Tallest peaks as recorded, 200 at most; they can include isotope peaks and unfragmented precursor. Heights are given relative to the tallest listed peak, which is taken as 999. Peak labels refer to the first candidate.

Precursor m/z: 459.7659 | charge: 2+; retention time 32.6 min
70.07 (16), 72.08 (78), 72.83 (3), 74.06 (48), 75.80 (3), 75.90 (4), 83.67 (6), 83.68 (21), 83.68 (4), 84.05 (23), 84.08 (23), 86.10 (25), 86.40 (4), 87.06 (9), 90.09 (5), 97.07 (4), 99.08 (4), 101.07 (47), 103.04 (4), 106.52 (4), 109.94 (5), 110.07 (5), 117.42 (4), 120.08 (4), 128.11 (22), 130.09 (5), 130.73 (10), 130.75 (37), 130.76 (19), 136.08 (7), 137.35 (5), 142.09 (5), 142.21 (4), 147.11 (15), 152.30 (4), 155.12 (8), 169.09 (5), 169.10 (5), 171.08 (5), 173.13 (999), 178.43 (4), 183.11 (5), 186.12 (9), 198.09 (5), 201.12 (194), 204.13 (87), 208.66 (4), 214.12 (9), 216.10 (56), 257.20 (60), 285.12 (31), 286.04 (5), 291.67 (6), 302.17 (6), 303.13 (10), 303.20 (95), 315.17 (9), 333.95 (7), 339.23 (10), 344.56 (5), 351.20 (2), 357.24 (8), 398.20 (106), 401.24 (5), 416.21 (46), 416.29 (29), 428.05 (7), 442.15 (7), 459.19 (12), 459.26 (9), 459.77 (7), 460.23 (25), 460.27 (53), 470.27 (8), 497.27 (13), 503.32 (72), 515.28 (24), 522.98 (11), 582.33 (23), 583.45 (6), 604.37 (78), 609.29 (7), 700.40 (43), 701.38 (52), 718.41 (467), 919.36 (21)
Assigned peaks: 147.11 y1, 204.13 y2, 303.20 y3, 416.29 y4, 503.32 y5, 604.37 y6, 718.41 y7, 201.12 b2, 315.17 b3, 416.21 b4, 130.09 y1-NH3, 186.12 y2-H2O, 700.40 y7-H2O, 701.38 y7-NH3, 351.20 y7-NH3++, 183.11 b2-H2O, 398.20 b4-H2O, 74.06 a1, 173.13 a2, 198.09 internal-NT-H2O, 214.12 internal-VN, 216.10 internal-NT, 285.12 internal-NTS-H2O, 302.17 internal-TSL, 303.13 internal-NTS, 401.24 internal-TSLV, 72.08 immonium V, 84.08 immonium K-NH3, 86.10 immonium L/I, 87.06 immonium N
Best hit: TVNTSLVGK - 0.99
Molecular formula: C39H71N11O14
Precursor error: -1.0 ppm
Intensity explained: 80%
Cleavages seen: 7 of 8
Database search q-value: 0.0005

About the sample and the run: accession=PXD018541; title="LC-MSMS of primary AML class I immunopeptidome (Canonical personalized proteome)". Source species: Homo sapiens. Sample details: material: leukemic blasts; clinical group: acute myeloid leukemia; extract: MHC class I peptides. Measurement was carried out with no protease digestion. Tandem mass spectra were obtained on Q Exactive HF.